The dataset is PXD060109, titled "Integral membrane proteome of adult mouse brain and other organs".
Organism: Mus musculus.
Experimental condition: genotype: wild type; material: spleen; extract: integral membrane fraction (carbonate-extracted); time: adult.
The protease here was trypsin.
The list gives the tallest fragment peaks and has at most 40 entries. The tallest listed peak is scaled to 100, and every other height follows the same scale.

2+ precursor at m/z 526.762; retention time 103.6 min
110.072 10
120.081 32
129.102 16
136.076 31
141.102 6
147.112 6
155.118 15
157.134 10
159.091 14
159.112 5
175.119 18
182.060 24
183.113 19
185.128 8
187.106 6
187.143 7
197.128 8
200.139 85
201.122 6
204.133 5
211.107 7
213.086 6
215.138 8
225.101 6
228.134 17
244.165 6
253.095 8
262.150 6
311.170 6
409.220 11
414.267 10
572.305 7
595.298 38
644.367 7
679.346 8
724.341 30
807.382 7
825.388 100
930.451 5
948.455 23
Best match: NLTEWFSR [0.99]
PTMs: none; Molecular formula: C48H69N13O14; Theoretical neutral mass: 1051.5087 Da; Matched intensity: 61%; Bonds covered: 6 of 7; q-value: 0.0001; From protein: NLR family member X1 (Nlrx1, Q3TL44); Taxon: Mus musculus; Observed mass: 1051.509 Da; Order not fixed by the main ion series: N1-L2
Peak annotations: [(825.39, "y6+"), (200.14, "a2+"), (595.30, "y4+"), (120.08, "Imm-F"), (724.34, "y5+"), (175.12, "y1+"), (228.13, "b2+"), (159.09, "Imm-W"), (409.22, "y3+"), (215.14, "int LT"), (197.13, "int LT-H2O"), (211.11, "b2-NH3+"), (807.38, "y6-H2O+"), (187.14, "int LT-CO"), (262.15, "y2+"), (311.17, "b3-H2O+")]